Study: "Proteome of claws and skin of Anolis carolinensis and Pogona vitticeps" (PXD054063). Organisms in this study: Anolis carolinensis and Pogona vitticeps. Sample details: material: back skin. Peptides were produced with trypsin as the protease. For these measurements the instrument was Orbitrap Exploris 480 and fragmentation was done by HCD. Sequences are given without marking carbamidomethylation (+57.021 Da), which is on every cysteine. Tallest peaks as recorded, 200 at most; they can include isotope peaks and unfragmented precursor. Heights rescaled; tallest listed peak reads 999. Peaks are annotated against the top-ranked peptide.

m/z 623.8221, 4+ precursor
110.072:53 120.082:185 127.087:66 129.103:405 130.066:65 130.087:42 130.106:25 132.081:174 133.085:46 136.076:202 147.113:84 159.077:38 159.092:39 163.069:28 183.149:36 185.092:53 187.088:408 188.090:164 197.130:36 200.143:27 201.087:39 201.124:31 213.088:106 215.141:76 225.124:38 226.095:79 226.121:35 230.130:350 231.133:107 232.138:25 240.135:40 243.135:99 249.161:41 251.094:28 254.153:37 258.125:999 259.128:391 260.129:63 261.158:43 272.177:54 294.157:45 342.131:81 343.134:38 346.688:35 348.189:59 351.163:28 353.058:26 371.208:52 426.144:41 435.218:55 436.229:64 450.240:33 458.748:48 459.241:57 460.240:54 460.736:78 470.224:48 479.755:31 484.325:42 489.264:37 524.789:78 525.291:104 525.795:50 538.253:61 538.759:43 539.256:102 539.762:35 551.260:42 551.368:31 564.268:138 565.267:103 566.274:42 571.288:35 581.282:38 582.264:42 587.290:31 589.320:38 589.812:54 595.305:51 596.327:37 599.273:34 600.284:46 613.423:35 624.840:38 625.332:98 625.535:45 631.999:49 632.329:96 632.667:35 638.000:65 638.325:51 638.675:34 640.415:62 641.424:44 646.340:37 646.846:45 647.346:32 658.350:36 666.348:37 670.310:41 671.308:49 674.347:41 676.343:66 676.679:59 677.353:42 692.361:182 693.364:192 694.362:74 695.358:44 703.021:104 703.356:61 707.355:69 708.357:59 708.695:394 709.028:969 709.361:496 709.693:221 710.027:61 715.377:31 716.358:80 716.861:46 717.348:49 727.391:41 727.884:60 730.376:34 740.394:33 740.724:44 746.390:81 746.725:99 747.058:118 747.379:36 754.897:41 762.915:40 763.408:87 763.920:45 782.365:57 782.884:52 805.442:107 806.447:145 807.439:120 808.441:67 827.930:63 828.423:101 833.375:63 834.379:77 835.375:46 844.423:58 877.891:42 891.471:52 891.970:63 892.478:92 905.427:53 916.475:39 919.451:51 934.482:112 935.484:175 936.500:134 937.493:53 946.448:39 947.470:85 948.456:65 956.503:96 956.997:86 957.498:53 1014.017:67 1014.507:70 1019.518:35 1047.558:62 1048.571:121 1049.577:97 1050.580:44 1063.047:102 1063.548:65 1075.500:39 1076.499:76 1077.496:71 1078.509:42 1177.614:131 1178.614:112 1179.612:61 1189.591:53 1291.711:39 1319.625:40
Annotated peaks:
* 129.10 = y1-H2O+
* 130.09 = y1-NH3+
* 130.11 = y1-H2O+ M+1
* 136.08 = imm Y
* 147.11 = y1+
* 159.09 = imm W
* 230.13 = a2+
* 231.13 = a2+ M+1
* 232.14 = a2+ M+2
* 258.13 = b2+
* 259.13 = b2+ M+1
* 260.13 = b2+ M+2
* 261.16 = y3+
* 342.13 = internal PDE
* 343.13 = internal PDE M+1
* 346.69 = y7++
* 348.19 = y4+
* 371.21 = b3+
* 435.22 = y5+
* 458.75 = y9-H2O++
* 459.24 = y9-NH3++
* 470.22 = internal PDEK
* 564.27 = y6+
* 565.27 = y6+ M+1
* 566.27 = y6+ M+2
* 599.27 = internal PDEKE
* 670.31 = internal PDEKEA
* 674.35 = y7-H2O+
* 692.36 = y7+
* 805.44 = y8+
* 844.42 = b14++
* 891.97 = b15-H2O++
* 892.48 = b15-H2O++ M+1
* 916.48 = y9-H2O+
* 934.48 = y9+
* 956.50 = b16-NH3++
* 957.00 = b16-NH3++ M+1
* 957.50 = b16-NH3++ M+2
* 1047.56 = y10+
Candidate peptides:
1) AWIPDEKEAYIEIEIKESSGGK, 99%
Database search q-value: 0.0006
Precursor neutral mass: 2491.259 Da